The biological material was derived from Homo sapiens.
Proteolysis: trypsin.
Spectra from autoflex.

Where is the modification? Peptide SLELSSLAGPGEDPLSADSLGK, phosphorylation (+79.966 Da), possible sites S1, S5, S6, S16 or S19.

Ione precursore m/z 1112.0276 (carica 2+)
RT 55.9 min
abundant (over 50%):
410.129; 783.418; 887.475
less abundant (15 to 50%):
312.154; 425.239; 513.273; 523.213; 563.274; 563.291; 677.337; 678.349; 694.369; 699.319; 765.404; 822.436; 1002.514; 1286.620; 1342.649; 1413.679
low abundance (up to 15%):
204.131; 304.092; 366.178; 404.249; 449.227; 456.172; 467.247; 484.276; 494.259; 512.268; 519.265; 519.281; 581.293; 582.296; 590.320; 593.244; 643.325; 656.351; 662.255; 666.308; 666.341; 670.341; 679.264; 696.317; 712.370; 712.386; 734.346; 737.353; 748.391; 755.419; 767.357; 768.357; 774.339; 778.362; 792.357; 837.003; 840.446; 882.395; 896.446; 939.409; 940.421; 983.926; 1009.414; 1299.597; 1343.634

A modification at S1 accounts for b(3) at 410.129 and b(4) at 523.213, whereas one at S5 does not. Ion evidence (b(3) at 410.129 and b(4) at 523.213) fits S1, not S6. Modification at S1 explains b(3) at 410.129, y(9) at 887.475 and y(14) at 1342.649; modification at S16 does not. The modification is located at S1, i.e. S(ph)LELSSLAGPGEDPLSADSLGK.

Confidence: 99%
Labelled peaks:
204.13: y(2)
312.15: b(3)-H3PO4
404.25: y(4)
410.13: b(3)
425.24: b(4)-H3PO4
512.27: b(5)-H3PO4
519.28: y(5)
523.21: b(4)
590.32: y(6)
643.33: y(13) 2+
677.34: y(7)
679.26: b(6)-H2O
712.39: b(7)-H3PO4
783.42: b(8)-H3PO4
792.36: b(7)-H2O
840.45: b(9)-H3PO4
887.48: y(9)
1002.51: y(10)
1342.65: y(14)
1413.68: y(15)